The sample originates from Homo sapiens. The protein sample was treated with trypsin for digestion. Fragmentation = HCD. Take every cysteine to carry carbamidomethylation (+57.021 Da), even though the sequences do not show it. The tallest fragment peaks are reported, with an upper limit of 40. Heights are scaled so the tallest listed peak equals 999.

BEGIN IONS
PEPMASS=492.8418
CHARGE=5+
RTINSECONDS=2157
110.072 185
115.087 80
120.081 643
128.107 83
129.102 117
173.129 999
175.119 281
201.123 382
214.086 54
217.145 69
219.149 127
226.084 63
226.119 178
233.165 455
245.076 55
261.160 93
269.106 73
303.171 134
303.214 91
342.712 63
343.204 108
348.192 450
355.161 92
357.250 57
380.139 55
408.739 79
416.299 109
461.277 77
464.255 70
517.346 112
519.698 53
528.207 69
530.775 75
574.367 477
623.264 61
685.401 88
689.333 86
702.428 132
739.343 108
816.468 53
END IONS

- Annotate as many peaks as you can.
  y1 175.12
y2 303.21
y3 416.30
y4 517.35
y5 574.37
y6 702.43
y7 816.47
y7(2+) 408.74
y9(2+) 530.78
y12(2+) 689.33
b2 201.12
b3 348.19
b4 461.28
y6-NH3 685.40
y6-H2O(2+) 342.71
y6-NH3(2+) 343.20
y8-H2O(2+) 464.26
a2 173.13
internal-PQ 226.12
internal-IF-CO 233.17
internal-ED 245.08
internal-IF 261.16
internal-MH 269.11
internal-PQE 355.16
internal-PQEMH 623.26
Imm-H 110.07
Imm-F 120.08

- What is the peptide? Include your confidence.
  - SIFIPQEMHSTEDENQGTIKR (confidence 0.99)

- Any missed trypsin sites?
  Yes, 1; the enzyme did not cut after K20.